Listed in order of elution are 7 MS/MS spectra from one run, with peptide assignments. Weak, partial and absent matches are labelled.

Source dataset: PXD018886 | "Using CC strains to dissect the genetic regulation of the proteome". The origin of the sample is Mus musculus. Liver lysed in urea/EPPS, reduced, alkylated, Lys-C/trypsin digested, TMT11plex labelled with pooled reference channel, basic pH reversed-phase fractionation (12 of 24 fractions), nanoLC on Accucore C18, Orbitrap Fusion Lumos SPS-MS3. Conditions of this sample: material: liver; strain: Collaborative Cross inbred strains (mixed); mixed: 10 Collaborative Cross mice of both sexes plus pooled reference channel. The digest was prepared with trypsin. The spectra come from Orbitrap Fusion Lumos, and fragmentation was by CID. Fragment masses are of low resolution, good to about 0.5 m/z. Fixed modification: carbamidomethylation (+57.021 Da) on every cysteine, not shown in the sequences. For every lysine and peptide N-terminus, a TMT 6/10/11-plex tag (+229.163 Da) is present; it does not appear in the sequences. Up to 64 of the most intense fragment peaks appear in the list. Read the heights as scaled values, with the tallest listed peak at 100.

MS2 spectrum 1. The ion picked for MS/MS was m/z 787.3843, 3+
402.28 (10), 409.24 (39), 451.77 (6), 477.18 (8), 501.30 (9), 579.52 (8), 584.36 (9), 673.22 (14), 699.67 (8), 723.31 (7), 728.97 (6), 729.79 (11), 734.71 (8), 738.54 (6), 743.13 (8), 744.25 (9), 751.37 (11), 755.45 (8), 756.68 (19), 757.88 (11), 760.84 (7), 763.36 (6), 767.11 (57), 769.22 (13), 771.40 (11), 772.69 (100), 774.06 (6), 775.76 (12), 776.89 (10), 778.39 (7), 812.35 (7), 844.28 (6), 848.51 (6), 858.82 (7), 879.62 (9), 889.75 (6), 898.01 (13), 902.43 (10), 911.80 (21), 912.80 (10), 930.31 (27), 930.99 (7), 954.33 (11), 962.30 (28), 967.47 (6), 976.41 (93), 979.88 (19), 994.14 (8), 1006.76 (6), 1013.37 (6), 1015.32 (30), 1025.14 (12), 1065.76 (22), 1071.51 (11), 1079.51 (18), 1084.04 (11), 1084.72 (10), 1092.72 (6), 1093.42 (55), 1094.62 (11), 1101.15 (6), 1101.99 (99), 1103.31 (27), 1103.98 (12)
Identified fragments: 409.24: y3 | 729.79: y12^2 | 844.28: y15^2 | 930.31: y17^2 | 979.88: y18^2 | 1015.32: y19^2 | 402.28: b2 | 501.30: b3 | 744.25: b6 | 902.43: b8 | 976.41: b17^2 | 1025.14: b18^2 | 1093.42: b19^2 | 812.35: y7-H2O | 584.36: b4-H2O | 967.47: b17-H2O^2 | 1084.72: b19-H2O^2 | 673.22: b5 or b12^2
First choice: TAVTAAGTPCQGWAAQEPHR + a sodium ion in place of a proton (+21.982 Da) (site open) - uncertain, 40% or other - uncertain, 60%

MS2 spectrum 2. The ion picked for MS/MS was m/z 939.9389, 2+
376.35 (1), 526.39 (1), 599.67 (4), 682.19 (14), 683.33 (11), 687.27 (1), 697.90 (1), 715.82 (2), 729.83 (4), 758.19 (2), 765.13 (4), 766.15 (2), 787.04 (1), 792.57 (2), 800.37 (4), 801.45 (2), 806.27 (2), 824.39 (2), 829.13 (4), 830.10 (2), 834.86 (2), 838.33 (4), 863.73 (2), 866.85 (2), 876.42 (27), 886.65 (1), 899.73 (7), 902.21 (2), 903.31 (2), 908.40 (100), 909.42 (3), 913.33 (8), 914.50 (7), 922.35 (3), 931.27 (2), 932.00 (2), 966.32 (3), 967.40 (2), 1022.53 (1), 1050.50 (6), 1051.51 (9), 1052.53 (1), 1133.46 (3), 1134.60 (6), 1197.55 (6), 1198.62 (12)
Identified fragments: 682.19: y6 | 829.13: y7 | 966.32: y8 | 687.27: b4 | 800.37: b5 | 913.33: b6 | 1050.50: b7 | 1197.55: b8 | 801.45: b5 13C | 830.10: y7 13C | 967.40: y8 13C
First choice: NTQNLLHM[Oxidation]PYGCGE - secure, 99%
Formula: C76[13C]4H124N21[15N]O26S2
Stretches of unproven order: N1-N4, P9-E14

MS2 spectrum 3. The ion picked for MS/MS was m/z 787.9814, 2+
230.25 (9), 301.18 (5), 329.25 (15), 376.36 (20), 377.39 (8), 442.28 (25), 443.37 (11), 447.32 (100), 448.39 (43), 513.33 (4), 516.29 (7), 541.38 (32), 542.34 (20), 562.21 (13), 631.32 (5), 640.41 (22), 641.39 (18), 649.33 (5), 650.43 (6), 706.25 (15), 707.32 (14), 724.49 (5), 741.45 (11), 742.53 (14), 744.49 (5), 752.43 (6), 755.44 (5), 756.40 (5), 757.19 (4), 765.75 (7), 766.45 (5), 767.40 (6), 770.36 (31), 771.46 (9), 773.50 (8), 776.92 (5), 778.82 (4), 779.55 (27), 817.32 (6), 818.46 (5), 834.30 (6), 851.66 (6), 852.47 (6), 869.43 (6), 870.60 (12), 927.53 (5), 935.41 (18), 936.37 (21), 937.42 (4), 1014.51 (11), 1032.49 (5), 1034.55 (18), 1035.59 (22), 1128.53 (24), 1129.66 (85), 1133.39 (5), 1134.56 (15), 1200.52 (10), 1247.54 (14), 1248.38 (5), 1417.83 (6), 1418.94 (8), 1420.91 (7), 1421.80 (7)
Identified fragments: 376.36: y1 | 447.32: y2 | 562.21: y3 | 649.33: y4 | 706.25: y5 | 834.30: y6 | 935.41: y7 | 1034.55: y8 | 329.25: b1 | 442.28: b2 | 541.38: b3 | 640.41: b4 | 741.45: b5 | 869.43: b6 | 1128.53: b9 | 631.32: y4-H2O | 817.32: y6-NH3 | 851.66: b6-H2O | 301.18: a1 | 513.33: a3
First choice: VLVVTQGSN[Deamidated]AK - secure, 99%
Formula: C64[13C]8H125N15[15N]2O21
Protein's organism: Mus musculus
Stretches of unproven order: none

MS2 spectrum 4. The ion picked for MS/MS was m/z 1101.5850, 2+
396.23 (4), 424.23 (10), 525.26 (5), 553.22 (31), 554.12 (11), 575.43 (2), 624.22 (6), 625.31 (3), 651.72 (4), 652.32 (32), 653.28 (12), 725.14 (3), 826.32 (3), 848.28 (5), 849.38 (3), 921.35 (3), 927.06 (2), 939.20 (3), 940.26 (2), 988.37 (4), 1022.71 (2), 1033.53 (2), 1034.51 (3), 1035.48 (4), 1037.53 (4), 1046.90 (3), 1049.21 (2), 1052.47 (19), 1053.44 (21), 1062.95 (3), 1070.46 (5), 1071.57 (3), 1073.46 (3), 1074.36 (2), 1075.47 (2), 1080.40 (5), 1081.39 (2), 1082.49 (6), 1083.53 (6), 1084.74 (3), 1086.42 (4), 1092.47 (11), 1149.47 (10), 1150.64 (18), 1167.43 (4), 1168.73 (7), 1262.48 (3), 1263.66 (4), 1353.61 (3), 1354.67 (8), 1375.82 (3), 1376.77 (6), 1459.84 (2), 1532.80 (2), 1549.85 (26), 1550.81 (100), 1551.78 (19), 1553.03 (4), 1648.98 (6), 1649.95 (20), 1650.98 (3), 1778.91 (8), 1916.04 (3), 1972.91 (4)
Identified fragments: 725.14: y6 | 826.32: y7 | 1052.47: y9 | 1167.43: y10 | 1353.61: y11 | 1549.85: y13 | 1648.98: y14 | 424.23: b2 | 553.22: b3 | 652.32: b4 | 848.28: b6 | 1149.47: b8 | 1262.48: b9 | 1375.82: b10 | 921.35: y8-H2O | 1035.48: y9-NH3 | 1150.64: y10-NH3 | 1532.80: y13-NH3 | 396.23: a2 | 525.26: a3 | 624.22: a4 | 1649.95: a13 | 554.12: b3 13C | 653.28: b4 13C | 849.38: b6 13C
First choice: GHEVPVWDILTSNYVSR selected as M+1 - secure, 99%
Formula: C97[13C]4H154N25[15N]O29
Protein's organism: Mus musculus
Stretches of unproven order: G1-H2, P5-V6, S12-R17

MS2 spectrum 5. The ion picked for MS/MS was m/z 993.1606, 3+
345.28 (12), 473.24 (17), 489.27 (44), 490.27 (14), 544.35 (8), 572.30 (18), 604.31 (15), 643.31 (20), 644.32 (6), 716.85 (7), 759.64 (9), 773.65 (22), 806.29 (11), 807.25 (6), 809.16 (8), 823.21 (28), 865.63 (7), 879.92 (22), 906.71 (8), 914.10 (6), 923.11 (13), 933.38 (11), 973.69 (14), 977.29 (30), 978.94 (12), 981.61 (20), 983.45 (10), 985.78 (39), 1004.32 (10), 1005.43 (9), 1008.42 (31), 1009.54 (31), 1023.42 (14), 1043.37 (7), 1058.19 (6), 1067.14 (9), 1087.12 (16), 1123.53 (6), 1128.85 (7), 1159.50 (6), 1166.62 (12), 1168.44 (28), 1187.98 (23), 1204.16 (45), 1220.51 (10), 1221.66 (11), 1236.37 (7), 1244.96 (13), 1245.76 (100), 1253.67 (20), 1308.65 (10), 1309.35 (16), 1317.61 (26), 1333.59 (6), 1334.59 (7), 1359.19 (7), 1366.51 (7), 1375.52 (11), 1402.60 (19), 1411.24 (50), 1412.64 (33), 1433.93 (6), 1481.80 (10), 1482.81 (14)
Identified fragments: nothing assigned
First choice: no reliable match

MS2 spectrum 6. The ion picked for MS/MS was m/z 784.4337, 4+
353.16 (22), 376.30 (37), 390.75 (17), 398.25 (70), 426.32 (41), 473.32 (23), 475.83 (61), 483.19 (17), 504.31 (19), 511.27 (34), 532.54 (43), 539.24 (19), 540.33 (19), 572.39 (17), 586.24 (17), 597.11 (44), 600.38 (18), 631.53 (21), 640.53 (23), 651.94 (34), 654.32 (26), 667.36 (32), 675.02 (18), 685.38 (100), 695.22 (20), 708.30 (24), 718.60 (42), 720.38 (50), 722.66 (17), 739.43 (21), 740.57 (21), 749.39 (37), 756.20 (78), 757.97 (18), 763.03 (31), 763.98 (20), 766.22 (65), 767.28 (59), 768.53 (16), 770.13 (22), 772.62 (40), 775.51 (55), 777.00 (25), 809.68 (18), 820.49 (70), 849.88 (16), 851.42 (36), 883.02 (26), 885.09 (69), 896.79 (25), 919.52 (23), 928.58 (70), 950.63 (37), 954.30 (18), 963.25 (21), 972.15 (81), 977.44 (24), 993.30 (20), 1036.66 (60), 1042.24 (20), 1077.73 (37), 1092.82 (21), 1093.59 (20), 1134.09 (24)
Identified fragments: 739.43: y7 | 720.38: y13^2 | 777.00: y14^2 | 820.49: y15^2 | 885.09: y16^2 | 928.58: y17^2 | 972.15: y18^2 | 667.36: b4 | 851.42: b6 | 950.63: b7 | 511.27: a3 | 539.24: y5 or b3 | 640.53: y6 or b10^2 | 1036.66: y10 or y19^2
First choice: PIVQIAVIESSESLDCQLLAVTHAGVR - secure, 99%
Formula: C134[13C]4H233N36[15N]O43S
Protein's organism: Mus musculus
Stretches of unproven order: P1-Q4, I5-A6, I8-E9, D15-A20, V21-R27

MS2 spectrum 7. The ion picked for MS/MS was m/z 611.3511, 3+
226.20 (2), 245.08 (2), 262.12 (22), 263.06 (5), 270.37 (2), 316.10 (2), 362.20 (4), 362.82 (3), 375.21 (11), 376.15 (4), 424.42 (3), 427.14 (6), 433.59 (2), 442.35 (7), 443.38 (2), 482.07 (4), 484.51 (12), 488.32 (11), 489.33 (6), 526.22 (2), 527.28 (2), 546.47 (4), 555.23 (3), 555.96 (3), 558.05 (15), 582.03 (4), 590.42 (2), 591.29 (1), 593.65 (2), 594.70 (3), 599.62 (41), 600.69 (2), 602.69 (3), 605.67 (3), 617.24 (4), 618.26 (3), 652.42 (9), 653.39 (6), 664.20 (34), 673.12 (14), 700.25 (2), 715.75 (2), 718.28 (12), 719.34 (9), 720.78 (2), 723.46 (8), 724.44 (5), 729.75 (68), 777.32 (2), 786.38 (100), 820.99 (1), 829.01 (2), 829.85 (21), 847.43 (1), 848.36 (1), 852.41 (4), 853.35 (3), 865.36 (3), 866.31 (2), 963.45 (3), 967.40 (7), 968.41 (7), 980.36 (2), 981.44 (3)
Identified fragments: 262.12: y2 | 375.21: y3 | 488.32: y4 | 617.24: y5 | 718.28: y6 | 865.36: y7 | 555.23: y9^2 | 442.35: b2 | 652.42: b4 | 723.46: b5 | 852.41: b6 | 484.51: b7^2 | 558.05: b8^2 | 673.12: b10^2 | 729.75: b11^2 | 786.38: b12^2 | 829.85: b13^2 | 963.45: y8-NH3 | 599.62: b9-H2O^2 | 664.20: b10-H2O^2 | 443.38: b2 13C | 866.31: y7 13C
First choice: VLPLAEDFTEILSR - secure, 99%
Formula: C81[13C]4H139N18[15N]O25
Protein's organism: Mus musculus
Stretches of unproven order: V1-L2, P3-L4